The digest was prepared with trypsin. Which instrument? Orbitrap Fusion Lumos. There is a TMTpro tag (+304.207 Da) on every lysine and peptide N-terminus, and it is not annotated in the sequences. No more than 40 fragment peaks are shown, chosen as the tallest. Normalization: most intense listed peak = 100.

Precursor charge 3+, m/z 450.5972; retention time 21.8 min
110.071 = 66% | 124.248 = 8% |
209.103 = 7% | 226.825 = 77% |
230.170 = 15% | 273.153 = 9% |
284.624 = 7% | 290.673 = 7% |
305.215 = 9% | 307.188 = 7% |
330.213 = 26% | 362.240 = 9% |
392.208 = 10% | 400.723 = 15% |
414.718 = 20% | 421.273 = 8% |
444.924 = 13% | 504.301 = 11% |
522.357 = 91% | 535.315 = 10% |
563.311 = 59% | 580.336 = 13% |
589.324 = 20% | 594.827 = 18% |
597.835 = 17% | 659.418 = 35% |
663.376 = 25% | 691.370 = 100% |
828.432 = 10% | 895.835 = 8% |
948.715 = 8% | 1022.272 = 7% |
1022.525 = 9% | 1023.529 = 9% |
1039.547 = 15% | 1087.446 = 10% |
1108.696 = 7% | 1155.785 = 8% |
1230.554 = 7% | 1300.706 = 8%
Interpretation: GSNQHAK
Confidence: 0.85
Competing matches: -
Elemental formula: C45[13C]14H98N14[15N]4O17
Monoisotopic mass: 1348.7708 Da
Precursor error: -0.8 ppm
Matched intensity: 60%
Measured neutral mass: 1348.770 Da
Peak identities: 691.370 b4; 522.357 y2; 110.071 Imm-H; 563.311 b3; 659.418 y3; 330.213 y3++; 663.376 a4; 414.718 b5++; 444.924 prec-NH3+++; 535.315 a3; 828.432 b5; 305.215 whole tag; 362.240 b1; 421.273 a2; 209.103 internal HA